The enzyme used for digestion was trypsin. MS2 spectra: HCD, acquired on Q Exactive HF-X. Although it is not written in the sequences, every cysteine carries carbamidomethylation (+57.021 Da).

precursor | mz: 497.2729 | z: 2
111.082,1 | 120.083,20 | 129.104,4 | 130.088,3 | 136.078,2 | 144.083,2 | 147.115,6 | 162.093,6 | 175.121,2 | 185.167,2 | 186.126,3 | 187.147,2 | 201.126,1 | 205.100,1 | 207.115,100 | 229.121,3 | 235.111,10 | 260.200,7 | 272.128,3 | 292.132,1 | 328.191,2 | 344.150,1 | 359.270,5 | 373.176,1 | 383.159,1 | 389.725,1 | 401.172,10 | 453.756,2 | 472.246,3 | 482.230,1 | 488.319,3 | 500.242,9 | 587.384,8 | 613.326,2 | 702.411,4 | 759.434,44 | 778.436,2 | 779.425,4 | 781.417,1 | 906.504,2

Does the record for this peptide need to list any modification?
No modifications to list.

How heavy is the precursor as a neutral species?
Neutral mass: 992.531 Da; formula: (m/z − 1.00728) × 2.

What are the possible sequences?
1) SFGDVEVLK, 0.99

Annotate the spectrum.
a_2	207.115
y_7	759.434
imm F	120.083
b_2	235.111
int GDVE	401.172
y_5	587.384
y_2	260.200
y_1	147.115
y_3	359.270
y_1-H2O	129.104
y_6	702.411
int VE	229.121
int GDV	272.128
y_1-NH3	130.088
int VEV	328.191
y_8²⁺	453.756
y_8	906.504
int FG	205.100
b_3	292.132
int VE-CO	201.126
int DVE	344.150

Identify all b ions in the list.
b2 and b3.

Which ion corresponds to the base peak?
That peak, m/z 207.115, is a_2: the first 2 residues (SF), charge 1+, minus CO.

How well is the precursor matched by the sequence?
Theoretical m/z = 497.2662, thus error = +13.5 ppm.

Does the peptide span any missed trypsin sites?
No missed sites.